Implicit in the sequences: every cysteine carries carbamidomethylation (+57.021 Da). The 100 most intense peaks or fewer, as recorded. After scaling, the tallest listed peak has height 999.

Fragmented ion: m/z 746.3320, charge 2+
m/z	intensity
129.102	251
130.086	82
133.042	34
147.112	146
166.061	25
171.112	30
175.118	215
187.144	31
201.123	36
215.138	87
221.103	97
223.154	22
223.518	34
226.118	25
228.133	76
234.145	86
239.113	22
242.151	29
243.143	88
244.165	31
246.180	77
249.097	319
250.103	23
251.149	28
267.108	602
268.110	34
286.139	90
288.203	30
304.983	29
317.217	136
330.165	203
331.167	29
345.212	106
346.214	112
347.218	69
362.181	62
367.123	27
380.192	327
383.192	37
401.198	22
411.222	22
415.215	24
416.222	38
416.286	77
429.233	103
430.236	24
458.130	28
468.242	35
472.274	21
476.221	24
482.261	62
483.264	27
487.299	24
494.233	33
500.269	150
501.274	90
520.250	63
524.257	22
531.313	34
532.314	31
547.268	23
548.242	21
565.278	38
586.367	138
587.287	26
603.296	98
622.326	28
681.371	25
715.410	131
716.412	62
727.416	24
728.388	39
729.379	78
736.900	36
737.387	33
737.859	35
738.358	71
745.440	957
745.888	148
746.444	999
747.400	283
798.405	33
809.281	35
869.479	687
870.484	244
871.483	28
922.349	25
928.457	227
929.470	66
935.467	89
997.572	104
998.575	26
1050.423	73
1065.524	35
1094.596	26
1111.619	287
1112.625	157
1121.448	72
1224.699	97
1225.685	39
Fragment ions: 147.112 y1 | 234.145 y2 | 798.405 y7 | 935.467 y8 | 468.242 y8(2+) | 458.130 b4 | 809.281 b7 | 1050.423 b9 | 1121.448 b10 | 129.102 y1-H2O | 130.086 y1-NH3 | 133.042 C(cam) immonium
Proposed peptide: (-17.03)-QDACVHDLQAHSK - 0.90
Modifications: cyclisation to pyroglutamate on the N-terminus
Formula: C61H94N20O22S
Error: -5.2 ppm
Matched intensity: 9%
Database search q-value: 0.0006

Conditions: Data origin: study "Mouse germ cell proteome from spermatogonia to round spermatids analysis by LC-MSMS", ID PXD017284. Origin (species): Mus musculus. Experimental condition: material: male germ cells; fraction: fraction 1. The digesting enzyme was trypsin. Mass spectrometer: Q Exactive HF. Fragmentation method: HCD.